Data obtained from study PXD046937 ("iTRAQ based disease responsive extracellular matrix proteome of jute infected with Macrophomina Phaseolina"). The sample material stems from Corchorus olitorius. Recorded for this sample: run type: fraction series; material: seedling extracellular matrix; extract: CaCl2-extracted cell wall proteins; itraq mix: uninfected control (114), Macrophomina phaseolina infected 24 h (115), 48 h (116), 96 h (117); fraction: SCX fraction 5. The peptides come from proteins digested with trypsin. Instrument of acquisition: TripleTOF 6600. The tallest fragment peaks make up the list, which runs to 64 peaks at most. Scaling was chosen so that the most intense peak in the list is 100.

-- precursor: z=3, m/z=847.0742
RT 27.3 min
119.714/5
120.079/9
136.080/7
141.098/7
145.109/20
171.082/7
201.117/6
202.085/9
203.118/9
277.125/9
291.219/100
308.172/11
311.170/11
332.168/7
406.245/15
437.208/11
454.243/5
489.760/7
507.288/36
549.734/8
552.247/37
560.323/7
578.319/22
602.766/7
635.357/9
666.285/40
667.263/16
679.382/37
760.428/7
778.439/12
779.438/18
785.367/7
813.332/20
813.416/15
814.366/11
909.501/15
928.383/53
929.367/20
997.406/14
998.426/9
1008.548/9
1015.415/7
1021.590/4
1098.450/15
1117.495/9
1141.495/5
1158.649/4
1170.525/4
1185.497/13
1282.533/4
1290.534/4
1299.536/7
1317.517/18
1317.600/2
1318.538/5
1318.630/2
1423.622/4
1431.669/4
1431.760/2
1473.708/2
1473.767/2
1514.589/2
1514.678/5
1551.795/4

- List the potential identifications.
  * [iTRAQ4plex]-YEDNFDSTSNLTVMVTATDK[iTRAQ4plex] (99%)

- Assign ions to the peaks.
  m/z 291.219: y1
m/z 928.383: b6
m/z 666.285: b4
m/z 552.247: b3
m/z 679.382: y5
m/z 507.288: y3
m/z 578.319: y4
m/z 145.109: cleaved tag
m/z 813.332: b5
m/z 1317.517: b10
m/z 406.245: y2
m/z 909.501: y7
m/z 1098.450: b8-H2O
m/z 997.406: b7-H2O
m/z 1185.497: b9-H2O
m/z 778.439: y6
m/z 308.172: b1
m/z 437.208: b2
m/z 202.085: internal-SN
m/z 1008.548: y8
m/z 120.079: Imm-F
m/z 1299.536: b10-H2O
m/z 332.168: internal-TVM
m/z 560.323: y4-H2O
m/z 760.428: y6-H2O
m/z 785.367: a5
m/z 1015.415: b7
m/z 1514.678: b12-NH3
m/z 1318.538: b10 13C

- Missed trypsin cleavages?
  Missed cleavages: none.